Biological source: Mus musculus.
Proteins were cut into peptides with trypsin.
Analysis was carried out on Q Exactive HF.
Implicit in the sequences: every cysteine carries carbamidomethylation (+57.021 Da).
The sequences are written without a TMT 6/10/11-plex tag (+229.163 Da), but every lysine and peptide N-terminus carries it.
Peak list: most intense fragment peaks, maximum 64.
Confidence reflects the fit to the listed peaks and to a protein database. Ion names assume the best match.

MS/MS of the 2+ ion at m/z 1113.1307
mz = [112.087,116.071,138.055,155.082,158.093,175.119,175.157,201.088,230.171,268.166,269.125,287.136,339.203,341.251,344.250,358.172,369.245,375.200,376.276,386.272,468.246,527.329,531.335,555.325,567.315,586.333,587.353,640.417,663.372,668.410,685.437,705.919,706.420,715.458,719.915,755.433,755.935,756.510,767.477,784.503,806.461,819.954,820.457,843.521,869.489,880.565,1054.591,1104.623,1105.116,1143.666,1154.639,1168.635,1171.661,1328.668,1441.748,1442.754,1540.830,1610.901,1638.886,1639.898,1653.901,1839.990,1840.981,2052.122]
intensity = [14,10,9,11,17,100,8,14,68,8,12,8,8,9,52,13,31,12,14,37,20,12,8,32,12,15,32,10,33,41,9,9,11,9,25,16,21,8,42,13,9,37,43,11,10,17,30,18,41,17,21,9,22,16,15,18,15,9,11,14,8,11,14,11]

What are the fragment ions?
{"y1": 175.119, "whole tag": 230.171, "b12^2 iso1": 820.457, "b4-17": 767.477, "b3-17": 668.410, "p-17^2 iso1": 1105.116, "b12^2": 819.954, "b1": 386.272, "b9^2": 663.372, "y5": 587.353, "b2-17": 555.325, "y10": 1054.591, "b10^2": 719.915, "b7": 1171.661, "b11^2 iso1": 755.935, "b7-17": 1154.639, "int(PGLAE)": 468.246, "y13 iso1": 1442.754, "p-17^2": 1104.623, "y1-17": 158.093, "a7": 1143.666, "b5-17": 880.565, "y12": 1328.668, "b11^2": 755.433, "y14": 1540.830, "y13": 1441.748, "int(AE)": 201.088, "immonium R-17": 112.087, "y16 iso1": 1840.981, "y3-17": 358.172, "b4": 784.503, "y3": 375.200, "int(PGLAEV)": 567.315, "int(NPG)": 269.125, "int(PG)": 155.082, "y16": 1839.990, "b13^2": 869.489, "y11": 1168.635, "b3": 685.437, "int(PGLA)": 339.203, "y2-17": 287.136, "int(PGL)": 268.166, "y15": 1653.901, "a4": 756.510}

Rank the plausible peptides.
  RWLVLCNPGLAEVIAER	99%

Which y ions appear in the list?
y1, y3, y5, y10, y11, y12, y13, y14, y15 and y16.

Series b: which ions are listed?
b1, b3, b4, b7, b9, b10, b11, b12 and b13.

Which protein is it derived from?
Glycogen phosphorylase, muscle form (Pygm, Q9WUB3), residues 491 to 507.

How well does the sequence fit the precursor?
Taking 1113.1249 as the calculated m/z, the error equals +5.2 ppm.